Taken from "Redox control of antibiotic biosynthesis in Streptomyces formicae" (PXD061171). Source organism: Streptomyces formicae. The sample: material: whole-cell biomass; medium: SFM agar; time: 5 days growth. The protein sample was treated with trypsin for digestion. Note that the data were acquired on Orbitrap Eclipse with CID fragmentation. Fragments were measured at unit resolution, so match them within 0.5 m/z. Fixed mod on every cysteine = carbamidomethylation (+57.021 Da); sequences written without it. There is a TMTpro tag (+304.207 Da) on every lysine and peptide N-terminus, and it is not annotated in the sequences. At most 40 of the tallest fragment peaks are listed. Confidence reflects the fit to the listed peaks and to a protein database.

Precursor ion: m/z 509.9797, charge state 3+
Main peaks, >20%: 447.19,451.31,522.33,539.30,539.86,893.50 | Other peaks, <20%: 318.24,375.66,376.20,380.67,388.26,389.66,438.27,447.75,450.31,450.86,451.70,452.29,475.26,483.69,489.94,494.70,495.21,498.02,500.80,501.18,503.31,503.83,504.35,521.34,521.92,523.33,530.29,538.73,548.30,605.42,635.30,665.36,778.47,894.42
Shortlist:
- ATTSLDLAK, 99%
Chemical formula: C55[13C]14H120N12[15N]4O21
Monoisotopic mass: 1526.9165 Da
Precursor mass error: +0.5 ppm
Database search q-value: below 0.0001
Protein match: Elongation factor G (fusA, A0ABY3WDV1)
Protein's organism: Streptomyces formicae
Neutral mass: 1526.917 Da
Residues the ladder does not order: T2-S4
Identified fragments: y3++ 318.24; y4++ 375.66; b1+ 376.20; b5++ 389.66; b6++ 447.19; y1+ 451.31; b7-H2O++ 494.70; y2+ 522.33; y2+ M+1 523.33; b8++ 539.30; b4+ 665.36; b5+ 778.47; b6+ 893.50; b6+ M+1 894.42